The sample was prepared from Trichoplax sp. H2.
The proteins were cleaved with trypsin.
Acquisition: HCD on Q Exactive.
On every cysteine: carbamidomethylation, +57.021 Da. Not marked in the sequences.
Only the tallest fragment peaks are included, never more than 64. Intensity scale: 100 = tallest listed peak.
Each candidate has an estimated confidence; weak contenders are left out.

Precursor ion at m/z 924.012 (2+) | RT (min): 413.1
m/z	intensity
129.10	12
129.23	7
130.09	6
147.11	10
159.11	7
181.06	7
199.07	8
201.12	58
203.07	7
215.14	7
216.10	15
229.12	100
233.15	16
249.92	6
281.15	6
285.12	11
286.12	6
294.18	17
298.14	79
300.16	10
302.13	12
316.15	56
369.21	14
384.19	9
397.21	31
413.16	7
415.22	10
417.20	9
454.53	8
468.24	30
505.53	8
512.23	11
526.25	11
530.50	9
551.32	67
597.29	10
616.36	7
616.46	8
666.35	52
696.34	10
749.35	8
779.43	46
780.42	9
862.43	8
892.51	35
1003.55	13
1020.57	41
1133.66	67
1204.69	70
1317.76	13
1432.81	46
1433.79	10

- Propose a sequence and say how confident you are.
  VESVDLALQILDGSLFK
Confidence: 99%
Alternatives: none found

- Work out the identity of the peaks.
  129.10 is y1-H2O, 130.09 is y1-NH3, 147.11 is y1, 201.12 is a2, 229.12 is b2, 294.18 is y2, 298.14 is b3-H2O, 300.16 is DLA internal, 302.13 is SVD internal, 316.15 is b3, 397.21 is b4-H2O, 415.22 is b4, 512.23 is b5-H2O, 551.32 is y5, 666.35 is y6, 779.43 is y7, 892.51 is y8, 1003.55 is y9-NH3, 1020.57 is y9, 1133.66 is y10, 1204.69 is y11, 1317.76 is y12, 1432.81 is y13

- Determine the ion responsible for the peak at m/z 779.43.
  What appears at m/z 779.43 is y7, namely the last 7 residues (LDGSLFK), charge 1+.

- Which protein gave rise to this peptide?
  17S U2 SnRNP complex component HTATSF1 (TRIADDRAFT_63946, B3RY41, Trichoplax adhaerens), residues 192 to 208.

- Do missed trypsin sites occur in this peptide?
  Zero missed sites.

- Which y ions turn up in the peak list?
  y1, y2, y5, y6, y7, y8, y9, y10, y11, y12 and y13.